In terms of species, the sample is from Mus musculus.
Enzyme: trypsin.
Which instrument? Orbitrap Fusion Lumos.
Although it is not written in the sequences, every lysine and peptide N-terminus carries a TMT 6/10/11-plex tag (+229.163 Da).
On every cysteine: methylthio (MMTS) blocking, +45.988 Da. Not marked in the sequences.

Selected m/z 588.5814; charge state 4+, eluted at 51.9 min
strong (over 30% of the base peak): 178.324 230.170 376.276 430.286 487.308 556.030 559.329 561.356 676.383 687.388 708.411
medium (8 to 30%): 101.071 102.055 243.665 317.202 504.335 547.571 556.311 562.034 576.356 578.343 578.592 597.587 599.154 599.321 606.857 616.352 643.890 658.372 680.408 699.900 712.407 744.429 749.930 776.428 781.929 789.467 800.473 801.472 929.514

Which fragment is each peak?
m/z 376.276: y1 +K
m/z 504.335: y2 +Q
m/z 561.356: y3 +G
m/z 676.383: y4 +N(deam)
m/z 789.467: y5 +L
m/z 776.428: y9²⁺
m/z 317.202: b1 +S
m/z 430.286: b2 +I
m/z 559.329: b3 +E
m/z 687.388: b4 +Q
m/z 800.473: b5 +L
m/z 929.514: b6 +E
m/z 643.890: b7²⁺ +K
m/z 708.411: b8²⁺ +E
m/z 781.929: b9²⁺ +M(ox)
m/z 487.308: y2-NH3
m/z 658.372: y4-H2O
m/z 744.429: y9-CH4SO²⁺
m/z 699.900: b8-NH3²⁺
m/z 616.352: int(EKE)
m/z 101.071: immonium Q
m/z 102.055: immonium E
m/z 230.170: cleaved tag

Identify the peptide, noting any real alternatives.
{"SIEQLEKEM(ox)LN(deam)GQK": "99%"}

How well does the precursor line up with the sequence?
The deviation from the calculated m/z of 588.5828 is -2.4 ppm.

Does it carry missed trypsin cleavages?
Missed cleavages: 1; C-terminal to K7.

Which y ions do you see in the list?
y1, y2, y3, y4, y5 and y9.